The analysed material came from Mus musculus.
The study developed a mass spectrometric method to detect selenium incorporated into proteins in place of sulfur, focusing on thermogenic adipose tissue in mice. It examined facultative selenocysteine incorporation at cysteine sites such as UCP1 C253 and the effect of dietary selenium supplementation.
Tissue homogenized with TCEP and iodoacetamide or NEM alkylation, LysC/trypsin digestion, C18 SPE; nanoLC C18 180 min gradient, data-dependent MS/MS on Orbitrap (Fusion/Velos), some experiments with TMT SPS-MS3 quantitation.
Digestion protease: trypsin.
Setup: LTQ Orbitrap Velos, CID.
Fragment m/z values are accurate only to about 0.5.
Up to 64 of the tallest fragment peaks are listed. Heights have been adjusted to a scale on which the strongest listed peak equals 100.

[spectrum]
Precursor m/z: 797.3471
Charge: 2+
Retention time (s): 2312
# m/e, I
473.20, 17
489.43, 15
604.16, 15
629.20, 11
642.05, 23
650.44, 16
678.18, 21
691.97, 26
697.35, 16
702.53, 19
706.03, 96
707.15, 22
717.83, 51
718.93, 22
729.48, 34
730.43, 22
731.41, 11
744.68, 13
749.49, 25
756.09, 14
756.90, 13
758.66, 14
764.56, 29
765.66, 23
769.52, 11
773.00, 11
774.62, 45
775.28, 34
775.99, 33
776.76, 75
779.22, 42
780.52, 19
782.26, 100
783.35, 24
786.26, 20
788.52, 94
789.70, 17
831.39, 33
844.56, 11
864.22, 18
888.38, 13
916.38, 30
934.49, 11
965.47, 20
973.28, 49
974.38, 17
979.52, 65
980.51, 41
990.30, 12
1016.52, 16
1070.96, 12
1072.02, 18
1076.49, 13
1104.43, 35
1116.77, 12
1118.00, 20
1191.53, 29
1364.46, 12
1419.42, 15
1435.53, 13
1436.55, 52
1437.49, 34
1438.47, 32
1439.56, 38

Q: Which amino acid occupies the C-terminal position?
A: Residue: arginine (R).

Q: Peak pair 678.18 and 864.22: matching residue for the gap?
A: The gap comes to 186.04. The residue that fits is tryptophan (W), residue mass 186.08.

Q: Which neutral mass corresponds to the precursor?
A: Neutral mass = 2 × (m/z − 1.00728) = 1592.680 Da.

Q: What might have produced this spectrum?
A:
- [TMT6plex]-GNC[Nethylmaleimide]TWGMSC[Nethylmaleimide]R | firm, 99%

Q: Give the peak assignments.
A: y3-NH3 = 473.20, y4-NH3 = 604.16, b3 = 629.20, y5 = 678.18, p-H2O++ = 788.52, y6 = 864.22, b5 = 916.38, y7 = 965.47, b6 = 973.28, b6 13C = 974.38, b7 = 1104.43, b8 = 1191.53, b9 = 1419.42